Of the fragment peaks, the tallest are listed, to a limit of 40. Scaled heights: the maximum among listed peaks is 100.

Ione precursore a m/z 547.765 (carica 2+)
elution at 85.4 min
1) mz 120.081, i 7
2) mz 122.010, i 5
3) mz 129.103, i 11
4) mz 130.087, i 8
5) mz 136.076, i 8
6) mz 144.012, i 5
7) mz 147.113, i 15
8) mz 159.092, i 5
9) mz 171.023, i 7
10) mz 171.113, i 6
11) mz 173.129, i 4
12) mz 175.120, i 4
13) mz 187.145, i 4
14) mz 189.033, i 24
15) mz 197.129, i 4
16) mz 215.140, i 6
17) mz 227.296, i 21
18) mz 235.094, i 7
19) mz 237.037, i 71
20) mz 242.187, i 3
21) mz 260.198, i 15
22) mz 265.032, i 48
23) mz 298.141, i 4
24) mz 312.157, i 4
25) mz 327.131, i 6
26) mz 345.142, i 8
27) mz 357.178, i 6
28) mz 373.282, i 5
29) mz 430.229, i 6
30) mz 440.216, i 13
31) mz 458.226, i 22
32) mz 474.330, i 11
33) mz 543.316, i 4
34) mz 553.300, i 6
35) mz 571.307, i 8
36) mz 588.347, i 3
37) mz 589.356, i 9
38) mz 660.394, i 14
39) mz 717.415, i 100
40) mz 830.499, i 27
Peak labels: y1-18 at 129.103, y1-17 at 130.087, y1 at 147.113, int. LG at 171.113, int. TL-28 at 187.145, int. TL-18 at 197.129, int. TL at 215.140, a2 at 237.037, y2-18 at 242.187, y2 at 260.198, b2 at 265.032, int. GADT at 345.142, int. LGAD at 357.178, y3 at 373.282, y4 at 474.330, y5 at 589.356, y6 at 660.394, y7 at 717.415, y8 at 830.499
Peptide candidates:
- DC(+45.99)LGADTLIK, secure, 99%
Chemical formula: C45H79N11O16S2
Monoisotopic mass: 1093.5148 Da
Share of listed intensity explained: 68%
Precursor neutral mass: 1093.515 Da
Order taken from the database: D1-C2

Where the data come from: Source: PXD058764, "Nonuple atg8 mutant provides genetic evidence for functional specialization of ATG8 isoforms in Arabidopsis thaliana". The sample comes from Arabidopsis thaliana. Experimental condition: strain: Col-0; material: seedlings, 7-day-old; extract: streptavidin pull-down of biotinylated proteins, on-bead trypsin digest. The protease used was trypsin. Data were collected with HCD fragmentation on Orbitrap Exploris 480.